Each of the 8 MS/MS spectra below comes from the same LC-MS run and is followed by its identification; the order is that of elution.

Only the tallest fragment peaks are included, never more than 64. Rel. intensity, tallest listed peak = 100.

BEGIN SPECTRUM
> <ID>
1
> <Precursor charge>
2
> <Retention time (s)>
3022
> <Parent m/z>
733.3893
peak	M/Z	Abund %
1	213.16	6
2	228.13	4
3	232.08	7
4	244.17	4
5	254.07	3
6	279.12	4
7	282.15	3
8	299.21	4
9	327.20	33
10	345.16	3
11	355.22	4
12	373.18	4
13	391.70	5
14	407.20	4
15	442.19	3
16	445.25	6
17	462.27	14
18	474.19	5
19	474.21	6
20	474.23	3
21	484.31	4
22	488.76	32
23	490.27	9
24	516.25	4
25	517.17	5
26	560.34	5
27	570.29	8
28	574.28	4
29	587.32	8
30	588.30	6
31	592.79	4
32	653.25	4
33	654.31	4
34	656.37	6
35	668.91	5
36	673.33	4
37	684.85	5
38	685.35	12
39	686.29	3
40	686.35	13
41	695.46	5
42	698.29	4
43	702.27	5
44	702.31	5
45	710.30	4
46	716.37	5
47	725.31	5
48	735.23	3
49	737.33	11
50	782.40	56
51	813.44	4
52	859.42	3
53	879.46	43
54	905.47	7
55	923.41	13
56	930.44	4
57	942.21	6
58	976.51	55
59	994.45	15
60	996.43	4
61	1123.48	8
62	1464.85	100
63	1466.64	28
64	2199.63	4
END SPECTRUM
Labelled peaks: 213.16 [b2+]; 228.13 [internal IN]; 327.20 [b3+]; 391.70 [y7++]; 462.27 [a4+]; 488.76 [y9++]; 490.27 [b4+]; 570.29 [y10++]; 587.32 [b5+]; 588.30 [y5+]; 685.35 [y6+]; 782.40 [y7+]; 879.46 [y8+]; 976.51 [y9+]
Best candidate: VINYPPPPPTENK, confident, 99%
Looks chimeric with: C[Carbamidomethyl]ALEAWNM[Oxidation]NTNK, 2+, precursor 734.32. Ions: 232.08 [b2+]; 345.16 [b3+]; 737.33 [y6+]; 923.41 [y7+]; 994.45 [y8+]; 1123.48 [y9+]

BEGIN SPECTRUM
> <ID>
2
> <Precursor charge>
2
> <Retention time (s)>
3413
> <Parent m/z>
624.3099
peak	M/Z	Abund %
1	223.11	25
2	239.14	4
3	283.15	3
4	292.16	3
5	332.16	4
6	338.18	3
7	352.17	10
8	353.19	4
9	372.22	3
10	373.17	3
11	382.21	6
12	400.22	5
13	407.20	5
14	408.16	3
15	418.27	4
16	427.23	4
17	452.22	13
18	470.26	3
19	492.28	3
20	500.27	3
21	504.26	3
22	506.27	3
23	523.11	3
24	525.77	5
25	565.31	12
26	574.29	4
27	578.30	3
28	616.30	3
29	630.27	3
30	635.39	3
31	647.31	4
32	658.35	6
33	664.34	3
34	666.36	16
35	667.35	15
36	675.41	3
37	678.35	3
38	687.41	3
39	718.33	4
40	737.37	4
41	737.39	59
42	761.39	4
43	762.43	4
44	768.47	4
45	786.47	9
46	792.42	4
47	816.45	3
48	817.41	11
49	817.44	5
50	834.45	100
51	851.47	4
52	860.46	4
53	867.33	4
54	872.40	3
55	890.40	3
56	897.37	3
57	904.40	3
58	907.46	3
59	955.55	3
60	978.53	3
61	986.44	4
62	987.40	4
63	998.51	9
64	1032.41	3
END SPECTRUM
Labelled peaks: 223.11 [a2+]; 332.16 [internal YPA]; 338.18 [y2+]; 400.22 [internal ATIN]; 452.22 [y3+]; 565.31 [y4+]; 666.36 [y5+]; 737.39 [y6+]; 816.45 [y7-H2O+]; 817.41 [y7-NH3+]; 834.45 [y7+]
Best candidate: SYYPATINYR, confident, 99%

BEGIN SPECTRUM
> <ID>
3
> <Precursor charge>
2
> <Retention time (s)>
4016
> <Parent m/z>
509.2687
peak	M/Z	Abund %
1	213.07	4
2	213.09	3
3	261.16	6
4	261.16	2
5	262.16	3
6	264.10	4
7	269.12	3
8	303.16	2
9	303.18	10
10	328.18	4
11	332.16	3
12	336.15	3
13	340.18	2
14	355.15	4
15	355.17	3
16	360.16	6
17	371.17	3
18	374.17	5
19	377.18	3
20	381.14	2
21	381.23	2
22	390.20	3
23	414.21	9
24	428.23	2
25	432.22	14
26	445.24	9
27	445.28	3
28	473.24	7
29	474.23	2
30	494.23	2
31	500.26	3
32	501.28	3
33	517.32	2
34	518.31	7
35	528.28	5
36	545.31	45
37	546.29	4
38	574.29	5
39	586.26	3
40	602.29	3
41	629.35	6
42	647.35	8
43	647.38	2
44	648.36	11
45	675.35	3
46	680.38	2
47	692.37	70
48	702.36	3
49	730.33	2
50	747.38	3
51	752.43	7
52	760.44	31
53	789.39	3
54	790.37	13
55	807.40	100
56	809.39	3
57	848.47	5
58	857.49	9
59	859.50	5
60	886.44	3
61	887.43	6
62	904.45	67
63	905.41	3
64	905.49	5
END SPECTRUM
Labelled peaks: 213.09 [internal PD]; 303.18 [y2+]; 360.16 [internal PDF]; 390.20 [internal FLE]; 414.21 [y3-H2O+]; 432.22 [y3+]; 473.24 [b4+]; 528.28 [y4-NH3+]; 545.31 [y4+]; 602.29 [internal PDFLE]; 675.35 [y5-NH3+]; 692.37 [y5+]; 789.39 [y6-H2O+]; 790.37 [y6-NH3+]; 807.40 [y6+]; 886.44 [y7-H2O+]; 887.43 [y7-NH3+]; 904.45 [y7+]
Best candidate: LPDFLEQR, confident, 99%

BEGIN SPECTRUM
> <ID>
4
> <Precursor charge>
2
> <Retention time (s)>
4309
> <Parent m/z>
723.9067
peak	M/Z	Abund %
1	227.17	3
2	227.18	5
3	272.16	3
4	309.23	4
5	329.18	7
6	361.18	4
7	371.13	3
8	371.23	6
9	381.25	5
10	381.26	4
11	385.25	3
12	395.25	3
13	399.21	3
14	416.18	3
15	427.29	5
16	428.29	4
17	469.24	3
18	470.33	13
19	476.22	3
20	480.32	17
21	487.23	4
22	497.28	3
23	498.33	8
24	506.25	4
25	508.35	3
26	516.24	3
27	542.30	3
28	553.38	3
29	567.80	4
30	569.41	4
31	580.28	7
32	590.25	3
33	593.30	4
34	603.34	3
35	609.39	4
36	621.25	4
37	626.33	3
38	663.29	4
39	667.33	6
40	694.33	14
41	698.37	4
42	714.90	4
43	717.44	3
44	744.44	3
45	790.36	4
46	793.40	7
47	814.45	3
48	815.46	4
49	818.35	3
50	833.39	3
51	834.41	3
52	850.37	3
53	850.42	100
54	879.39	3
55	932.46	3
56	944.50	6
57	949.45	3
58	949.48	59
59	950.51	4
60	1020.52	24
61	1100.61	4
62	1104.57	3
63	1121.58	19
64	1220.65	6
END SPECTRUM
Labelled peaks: 227.18 [b2+]; 371.23 [internal VTAV]; 385.25 [internal LVTA]; 427.29 [b4+]; 470.33 [a5+]; 476.22 [y4-NH3+]; 480.32 [b5-H2O+]; 498.33 [b5+]; 580.28 [y5+]; 694.33 [y6+]; 714.90 [precursor-H2O++]; 793.40 [y7+]; 833.39 [y8-NH3+]; 850.42 [y8+]; 932.46 [y9-NH3+]; 949.48 [y9+]; 1020.52 [y10+]; 1121.58 [y11+]
Best candidate: LLVTAVGVNSFNGR, confident, 99%

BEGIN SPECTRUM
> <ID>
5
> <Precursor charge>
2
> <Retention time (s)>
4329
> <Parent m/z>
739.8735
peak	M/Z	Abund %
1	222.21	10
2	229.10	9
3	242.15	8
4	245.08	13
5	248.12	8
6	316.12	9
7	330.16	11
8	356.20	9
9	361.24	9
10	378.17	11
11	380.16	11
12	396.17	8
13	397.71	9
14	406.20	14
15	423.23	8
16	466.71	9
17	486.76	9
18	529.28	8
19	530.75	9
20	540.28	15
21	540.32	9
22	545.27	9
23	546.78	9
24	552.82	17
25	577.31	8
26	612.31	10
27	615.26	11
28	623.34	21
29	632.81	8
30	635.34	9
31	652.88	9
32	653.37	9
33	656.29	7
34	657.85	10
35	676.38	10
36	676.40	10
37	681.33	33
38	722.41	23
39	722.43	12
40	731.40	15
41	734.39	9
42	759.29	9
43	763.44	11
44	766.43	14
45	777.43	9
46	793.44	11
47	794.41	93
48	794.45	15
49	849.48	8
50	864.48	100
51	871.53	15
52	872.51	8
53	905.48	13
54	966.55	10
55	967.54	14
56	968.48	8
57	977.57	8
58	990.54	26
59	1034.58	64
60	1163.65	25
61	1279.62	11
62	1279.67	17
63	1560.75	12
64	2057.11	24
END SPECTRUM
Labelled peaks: 242.15 [internal GIA]; 316.12 [b3+]; 406.20 [internal EYI]; 615.26 [b6+]; 623.34 [y5+]; 722.41 [y6+]; 793.44 [y7+]; 864.48 [y8+]; 977.57 [y9+]; 1034.58 [y10+]; 1163.65 [y11+]
Best candidate: AEDEGIAAVEYIAK, confident, 99%

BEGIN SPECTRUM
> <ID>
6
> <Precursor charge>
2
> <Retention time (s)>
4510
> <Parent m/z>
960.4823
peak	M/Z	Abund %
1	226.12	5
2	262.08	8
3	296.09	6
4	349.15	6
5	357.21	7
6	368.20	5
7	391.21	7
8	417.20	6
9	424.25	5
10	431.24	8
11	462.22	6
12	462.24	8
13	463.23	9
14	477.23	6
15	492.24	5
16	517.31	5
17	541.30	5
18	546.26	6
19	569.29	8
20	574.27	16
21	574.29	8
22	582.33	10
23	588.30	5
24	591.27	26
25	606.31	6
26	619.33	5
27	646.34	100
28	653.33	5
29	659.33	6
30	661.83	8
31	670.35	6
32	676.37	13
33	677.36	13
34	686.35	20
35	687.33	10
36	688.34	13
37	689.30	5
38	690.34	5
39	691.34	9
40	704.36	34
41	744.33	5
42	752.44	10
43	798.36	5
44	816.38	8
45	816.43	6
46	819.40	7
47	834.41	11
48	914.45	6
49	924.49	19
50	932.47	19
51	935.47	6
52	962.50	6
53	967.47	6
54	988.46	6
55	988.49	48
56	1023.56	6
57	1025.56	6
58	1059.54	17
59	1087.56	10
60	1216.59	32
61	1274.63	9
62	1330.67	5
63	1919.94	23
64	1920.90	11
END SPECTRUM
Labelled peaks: 226.12 [internal PQ]; 349.15 [internal AYN]; 462.24 [internal IAYN]; 477.23 [b4+]; 582.33 [y5-CH4SO+]; 591.27 [b5+]; 646.34 [y5+]; 676.37 [a6+]; 686.35 [b6-H2O+]; 687.33 [b6-NH3+]; 704.36 [b6+]; 752.44 [y7-CH4SO+]; 816.38 [b7-NH3+]; 924.49 [y9-CH4SO+]; 932.47 [b8+]; 988.49 [y9+]; 1023.56 [y10-CH4SO+]; 1087.56 [y10+]; 1216.59 [y11+]; 1274.63 [b12+]; 1919.94 [precursor+]
Best candidate: EIAYNIEVGDGIPQM[Oxidation]VR, probable, 90%

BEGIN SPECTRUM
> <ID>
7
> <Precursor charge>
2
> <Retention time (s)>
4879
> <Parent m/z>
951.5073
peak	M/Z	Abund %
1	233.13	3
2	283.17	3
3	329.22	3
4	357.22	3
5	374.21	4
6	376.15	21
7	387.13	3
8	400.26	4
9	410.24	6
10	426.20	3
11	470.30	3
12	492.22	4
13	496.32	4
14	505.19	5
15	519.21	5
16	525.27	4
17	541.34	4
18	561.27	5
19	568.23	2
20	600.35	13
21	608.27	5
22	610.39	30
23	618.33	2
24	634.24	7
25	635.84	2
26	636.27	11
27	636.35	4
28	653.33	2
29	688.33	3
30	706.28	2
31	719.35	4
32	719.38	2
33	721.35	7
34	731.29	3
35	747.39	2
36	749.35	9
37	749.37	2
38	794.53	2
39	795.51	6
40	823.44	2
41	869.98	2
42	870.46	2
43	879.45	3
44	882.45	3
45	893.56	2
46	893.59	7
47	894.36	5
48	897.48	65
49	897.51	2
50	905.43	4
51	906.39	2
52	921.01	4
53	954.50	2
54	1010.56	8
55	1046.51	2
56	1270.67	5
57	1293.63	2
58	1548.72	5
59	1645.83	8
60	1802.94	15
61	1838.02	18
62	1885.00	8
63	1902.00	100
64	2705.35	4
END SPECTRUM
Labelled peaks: 400.26 [y4+]; 410.24 [b4+]; 496.32 [y5-NH3+]; 525.27 [b5+]; 610.39 [y6+]; 688.33 [b6+]; 893.59 [y9+]; 1802.94 [y17+]; 1902.00 [precursor+]
Best candidate: VPNVDYSSM[Oxidation]VALPLGPVK, probable, 90%
Looks chimeric with: SAVVLADQNVWNIC[Carbamidomethyl]ANK, 2+, precursor 951.48. Ions: 470.30 [b5+]; 492.22 [y4+]; 541.34 [b6+]; 719.35 [y6+]; 905.43 [y7+]

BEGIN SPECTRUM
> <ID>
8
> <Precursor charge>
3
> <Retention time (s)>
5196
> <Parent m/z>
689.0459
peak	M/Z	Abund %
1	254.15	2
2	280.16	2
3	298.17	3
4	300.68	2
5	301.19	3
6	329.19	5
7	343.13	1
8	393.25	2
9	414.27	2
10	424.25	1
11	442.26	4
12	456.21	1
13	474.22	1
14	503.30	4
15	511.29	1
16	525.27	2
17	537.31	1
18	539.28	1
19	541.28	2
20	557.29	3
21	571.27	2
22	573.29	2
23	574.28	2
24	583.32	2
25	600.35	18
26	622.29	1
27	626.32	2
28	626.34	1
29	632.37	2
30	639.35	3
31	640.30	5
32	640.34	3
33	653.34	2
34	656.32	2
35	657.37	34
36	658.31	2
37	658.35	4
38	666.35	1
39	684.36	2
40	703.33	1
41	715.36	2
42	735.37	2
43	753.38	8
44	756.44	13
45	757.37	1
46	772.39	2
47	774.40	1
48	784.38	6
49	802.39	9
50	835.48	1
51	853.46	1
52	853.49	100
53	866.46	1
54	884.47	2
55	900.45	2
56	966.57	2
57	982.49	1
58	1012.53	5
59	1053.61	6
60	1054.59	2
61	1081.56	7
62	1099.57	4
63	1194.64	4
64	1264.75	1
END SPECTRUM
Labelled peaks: 254.15 [internal PVG]; 300.68 [y6++]; 301.19 [a4+]; 329.19 [b4+]; 414.27 [a5+]; 424.25 [b5-H2O+]; 442.26 [b5+]; 503.30 [y5+]; 539.28 [b6-H2O+]; 557.29 [b6+]; 583.32 [y6-NH3+]; 600.35 [y6+]; 632.37 [y13++]; 639.35 [y7-H2O+]; 640.34 [b7-H2O+]; 657.37 [y7+]; 658.35 [b7+]; 715.36 [b8+]; 756.44 [y8+]; 774.40 [a9+]; 784.38 [b9-H2O+]; 802.39 [b9+]; 835.48 [y9-H2O+]; 853.49 [y9+]; 966.57 [y10+]; 1012.53 [b11+]; 1053.61 [y11+]; 1081.56 [b12-H2O+]; 1099.57 [b12+]; 1194.64 [b13-H2O+]
Best candidate: GTAVIDTGSPISIPVGPGTLGR, confident, 99%

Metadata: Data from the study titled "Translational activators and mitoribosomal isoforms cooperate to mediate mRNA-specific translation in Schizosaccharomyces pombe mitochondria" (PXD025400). The sample derives from Schizosaccharomyces pombe 927. Anti-cMyc immunoprecipitation from mitochondria (Mg2+), short SDS-PAGE migration, Coomassie staining, in-gel trypsin digestion; nanoElute C18 Aurora column 100 min gradient, timsTOF Pro PASEF DDA, m/z 100-1700. Recorded for this sample: material: mitochondria; extract: anti-cMyc immunoprecipitate. For digestion, trypsin was used. The experiment used timsTOF Pro as its mass spectrometer.